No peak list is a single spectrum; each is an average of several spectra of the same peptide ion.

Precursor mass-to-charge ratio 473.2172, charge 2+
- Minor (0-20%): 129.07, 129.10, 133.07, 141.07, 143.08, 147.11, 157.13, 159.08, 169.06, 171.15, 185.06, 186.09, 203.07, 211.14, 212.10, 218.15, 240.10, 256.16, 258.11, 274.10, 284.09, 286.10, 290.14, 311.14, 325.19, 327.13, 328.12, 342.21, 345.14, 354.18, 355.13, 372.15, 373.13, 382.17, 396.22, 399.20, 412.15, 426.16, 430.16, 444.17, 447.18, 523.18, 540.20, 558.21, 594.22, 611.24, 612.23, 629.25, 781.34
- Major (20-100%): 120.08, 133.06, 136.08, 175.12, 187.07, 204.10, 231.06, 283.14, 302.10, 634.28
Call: DDAAGQAIAN
Conf.: 99%
Could also be: none close
Formula: C37H60N12O17; Share of listed intensity explained: 56%; Bonds covered: 8 of 9; Order not shown by the fragments: none
Ion assignments: 133.06 (y1), 204.10 (y2), 231.06 (b2), 302.10 (b3), 373.13 (b4), 430.16 (b5), 558.21 (b6), 629.25 (b7), 186.09 (y2-H2O), 187.07 (y2-NH3), 284.09 (b3-H2O), 355.13 (b4-H2O), 412.15 (b5-H2O), 540.20 (b6-H2O), 611.24 (b7-H2O), 612.23 (b7-NH3), 203.07 (a2), 274.10 (a3), 345.14 (a4), 129.07 (internal-AG), 143.08 (internal-AA), 256.16 (internal-AIA), 258.11 (internal-DAA)

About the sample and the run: The sample was taken from Escherichia coli. MS/MS fragmentation: HCD.